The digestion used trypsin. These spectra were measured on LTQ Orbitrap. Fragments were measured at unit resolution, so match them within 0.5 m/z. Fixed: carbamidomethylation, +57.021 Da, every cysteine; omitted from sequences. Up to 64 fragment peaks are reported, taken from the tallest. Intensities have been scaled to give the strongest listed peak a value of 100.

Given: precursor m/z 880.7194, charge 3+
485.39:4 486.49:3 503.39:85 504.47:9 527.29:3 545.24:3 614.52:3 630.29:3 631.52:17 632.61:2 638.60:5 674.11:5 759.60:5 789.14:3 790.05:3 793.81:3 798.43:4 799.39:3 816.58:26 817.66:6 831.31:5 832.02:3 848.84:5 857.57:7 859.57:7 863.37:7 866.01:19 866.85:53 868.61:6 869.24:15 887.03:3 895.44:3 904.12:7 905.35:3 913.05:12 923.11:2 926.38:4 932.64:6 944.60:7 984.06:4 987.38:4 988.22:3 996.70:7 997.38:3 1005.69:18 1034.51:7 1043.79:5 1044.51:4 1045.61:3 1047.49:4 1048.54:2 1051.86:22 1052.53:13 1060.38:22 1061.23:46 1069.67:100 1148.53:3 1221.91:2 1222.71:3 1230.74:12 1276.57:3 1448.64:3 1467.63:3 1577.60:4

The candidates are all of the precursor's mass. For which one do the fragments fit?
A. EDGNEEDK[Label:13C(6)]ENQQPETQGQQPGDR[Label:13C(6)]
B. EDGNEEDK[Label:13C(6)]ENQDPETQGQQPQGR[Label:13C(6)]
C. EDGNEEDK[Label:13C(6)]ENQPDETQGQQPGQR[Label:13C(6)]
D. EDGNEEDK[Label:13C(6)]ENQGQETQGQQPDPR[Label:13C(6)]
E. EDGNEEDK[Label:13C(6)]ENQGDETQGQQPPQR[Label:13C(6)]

Which one? E, EDGNEEDK[Label:13C(6)]ENQGDETQGQQPPQR[Label:13C(6)]. Counting the matched b and y ions gives 10 for A, 15 for B, 15 for C, 10 for D and 21 for E.

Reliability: confident, 99%
Peak assignments: 503.39 [y_4] | 631.52 [y_5] | 759.60 [y_6] | 816.58 [y_7] | 944.60 [y_8] | 674.11 [y_12^2] | 859.57 [y_15^2] | 984.06 [y_17^2] | 545.24 [b_5] | 1052.53 [b_9] | 848.84 [b_15^2] | 913.05 [b_16^2] | 1005.69 [b_18^2] | 1069.67 [b_19^2] | 1230.74 [b_22^2] | 485.39 [y_4-H2O] | 1034.51 [b_9-H2O] | 1148.53 [b_10-H2O] | 1276.57 [b_11-H2O] | 1448.64 [b_13-H2O] | 1060.38 [b_19-H2O^2] | 895.44 [a_8] | 504.47 [y_4+i] | 632.61 [y_5+i] | 817.66 [y_7+i]